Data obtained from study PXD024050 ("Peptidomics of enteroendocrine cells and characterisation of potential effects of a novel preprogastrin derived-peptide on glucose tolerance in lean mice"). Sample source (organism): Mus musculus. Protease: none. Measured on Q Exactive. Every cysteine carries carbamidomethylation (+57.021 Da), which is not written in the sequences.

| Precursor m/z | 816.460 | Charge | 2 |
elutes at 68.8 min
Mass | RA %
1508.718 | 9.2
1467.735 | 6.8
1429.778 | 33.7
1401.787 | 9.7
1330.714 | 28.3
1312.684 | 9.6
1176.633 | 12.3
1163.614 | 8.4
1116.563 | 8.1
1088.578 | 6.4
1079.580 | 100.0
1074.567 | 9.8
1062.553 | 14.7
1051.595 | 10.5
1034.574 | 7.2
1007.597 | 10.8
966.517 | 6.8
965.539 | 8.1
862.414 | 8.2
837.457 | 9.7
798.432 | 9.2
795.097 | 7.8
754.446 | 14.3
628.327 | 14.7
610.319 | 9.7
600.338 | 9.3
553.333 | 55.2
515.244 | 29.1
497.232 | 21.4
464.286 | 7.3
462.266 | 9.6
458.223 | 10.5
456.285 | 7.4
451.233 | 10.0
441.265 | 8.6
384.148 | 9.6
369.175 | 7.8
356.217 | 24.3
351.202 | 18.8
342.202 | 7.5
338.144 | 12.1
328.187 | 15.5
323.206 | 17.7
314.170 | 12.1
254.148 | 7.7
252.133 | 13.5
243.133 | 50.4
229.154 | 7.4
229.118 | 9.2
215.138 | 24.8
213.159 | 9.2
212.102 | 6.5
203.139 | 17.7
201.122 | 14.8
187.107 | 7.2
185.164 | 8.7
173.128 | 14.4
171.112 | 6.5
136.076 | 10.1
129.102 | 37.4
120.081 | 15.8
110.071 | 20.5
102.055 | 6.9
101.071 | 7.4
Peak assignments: 203.139 -> y2, 456.285 -> y5, 553.333 -> y6, 1034.574 -> y10, 1163.614 -> y11, 243.133 -> b2, 356.217 -> b3, 754.446 -> b6, 965.539 -> b8, 1079.580 -> b9, 1176.633 -> b10, 1330.714 -> b12, 1429.778 -> b13, 1062.553 -> b9-NH3, 215.138 -> a2, 1401.787 -> a13, 185.164 -> int(VL-CO), 212.102 -> int(PN), 213.159 -> int(VL), 252.133 -> int(PPG), 254.148 -> int(PGV), 351.202 -> int(PPGV), 464.286 -> int(PPGVL), 102.055 -> imm E
Proposed peptide: IELIERPNNPPGVLA - 99%
Modified residues: none; Formula: C73H122N20O22; Calculated monoisotopic mass: 1630.9043 Da; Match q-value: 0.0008; Protein match: Myosin-11 (Myh11, O08638); Protein's organism: Mus musculus; Precursor neutral mass: 1630.905 Da; Order not fixed by the main ion series: I1-E2, P7-N8, P11-G12, L14-A15